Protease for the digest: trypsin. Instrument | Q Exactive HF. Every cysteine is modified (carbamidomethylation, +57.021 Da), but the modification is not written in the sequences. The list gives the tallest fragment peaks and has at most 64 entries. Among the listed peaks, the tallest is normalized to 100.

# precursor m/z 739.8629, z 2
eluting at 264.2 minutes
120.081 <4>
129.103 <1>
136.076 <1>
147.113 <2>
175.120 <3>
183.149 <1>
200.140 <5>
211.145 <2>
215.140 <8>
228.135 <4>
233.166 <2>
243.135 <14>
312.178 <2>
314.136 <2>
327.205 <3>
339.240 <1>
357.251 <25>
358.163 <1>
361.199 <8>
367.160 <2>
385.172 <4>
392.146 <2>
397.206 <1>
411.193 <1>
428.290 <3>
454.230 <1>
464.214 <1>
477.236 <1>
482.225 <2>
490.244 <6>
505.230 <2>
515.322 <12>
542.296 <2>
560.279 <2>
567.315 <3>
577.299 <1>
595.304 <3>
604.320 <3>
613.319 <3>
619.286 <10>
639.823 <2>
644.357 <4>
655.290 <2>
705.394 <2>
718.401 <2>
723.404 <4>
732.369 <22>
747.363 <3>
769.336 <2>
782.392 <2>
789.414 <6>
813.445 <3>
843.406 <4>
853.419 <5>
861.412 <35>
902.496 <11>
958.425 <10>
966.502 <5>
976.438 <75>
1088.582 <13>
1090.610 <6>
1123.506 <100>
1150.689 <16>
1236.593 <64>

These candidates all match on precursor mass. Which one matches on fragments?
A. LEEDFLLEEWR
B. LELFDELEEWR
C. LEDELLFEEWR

Candidate B: LELFDELEEWR. Matched fragment ions of the b and y series: 8 for A, 11 for B and 7 for C.

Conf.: secure
Marked peaks: 120.081 imm. F | 175.120 y1 | 215.140 a2 | 243.135 b2 | 358.163 int. DEL | 361.199 y2 | 392.146 int. FDE | 490.244 y3 | 505.230 int. ELFD | 619.286 y4 | 732.369 y5 | 747.363 b6 | 843.406 y6-H2O | 861.412 y6 | 958.425 y7-H2O | 976.438 y7 | 1123.506 y8 | 1236.593 y9